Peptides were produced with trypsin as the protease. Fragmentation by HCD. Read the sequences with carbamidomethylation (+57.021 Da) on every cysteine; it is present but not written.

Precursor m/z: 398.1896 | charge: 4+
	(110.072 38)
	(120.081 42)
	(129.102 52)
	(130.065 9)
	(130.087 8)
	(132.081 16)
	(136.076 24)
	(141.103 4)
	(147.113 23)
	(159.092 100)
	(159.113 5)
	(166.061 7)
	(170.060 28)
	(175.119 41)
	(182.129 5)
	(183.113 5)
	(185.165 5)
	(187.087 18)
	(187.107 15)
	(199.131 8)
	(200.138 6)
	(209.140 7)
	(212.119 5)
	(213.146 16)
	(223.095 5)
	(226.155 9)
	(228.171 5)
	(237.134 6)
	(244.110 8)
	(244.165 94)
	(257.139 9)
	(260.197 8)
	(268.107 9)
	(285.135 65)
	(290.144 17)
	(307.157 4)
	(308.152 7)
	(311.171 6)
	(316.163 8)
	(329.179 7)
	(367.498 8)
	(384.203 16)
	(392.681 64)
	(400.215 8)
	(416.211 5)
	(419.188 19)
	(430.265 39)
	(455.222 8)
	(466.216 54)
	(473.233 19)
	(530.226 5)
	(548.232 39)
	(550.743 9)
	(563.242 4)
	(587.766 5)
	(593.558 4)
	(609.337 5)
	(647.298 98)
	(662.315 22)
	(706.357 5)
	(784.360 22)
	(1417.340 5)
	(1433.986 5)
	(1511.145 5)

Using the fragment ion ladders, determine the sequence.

Converting the precursor at m/z 398.1896 (4+) to neutral mass gives 1588.729 Da.

y series from the C-terminal end, starting value H2O + H+ (19.018):
y1 175.119: +156.101 = R
y2 290.144: +115.025 = D
y3 419.188: +129.044 = E
y4 548.232: +129.044 = E
y5 647.298: +99.066 = V
y6 784.360: +137.062 = H
Gap between the last y ion and the whole peptide (MH+): 805.38 = residues left unassigned

b ladder, read from the N-terminal end, beginning with a proton (1.007):
b2 200.138: +199.131 = possibly A + K (order not shown)
b3 329.179: +129.041 = E
b4 416.211: +87.032 = S
b5 473.233: +57.022 = G

From b 473.233, y 784.360 and the neutral mass: 333.15 = possibly F + W (order not shown)

Result: [199.131]ESG[333.15]HVEEDR, incomplete where a mass is shown.

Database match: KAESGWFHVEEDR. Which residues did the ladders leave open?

199.131 = KA (calculated 199.132)
333.15 = WF (calculated 333.148)
Whole peptide: calculated 1588.727 Da, measured 1588.729.

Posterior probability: 0.99
Fragment annotation: 110.072 -> H immonium, 120.081 -> F immonium, 159.092 -> W immonium, 175.119 -> y1, 182.129 -> b2-H2O, 183.113 -> b2-NH3, 200.138 -> b2, 209.140 -> internal HV-CO, 237.134 -> internal HV, 257.139 -> internal FH-CO, 285.135 -> internal FH, 290.144 -> y2, 311.171 -> b3-H2O, 329.179 -> b3, 384.203 -> internal FHV, 392.681 -> y6(2+), 416.211 -> b4, 419.188 -> y3, 455.222 -> b5-H2O, 466.216 -> y7(2+), 473.233 -> b5, 530.226 -> y4-H2O, 548.232 -> y4, 550.743 -> y8-NH3(2+), 587.766 -> y9(2+), 647.298 -> y5, 784.360 -> y6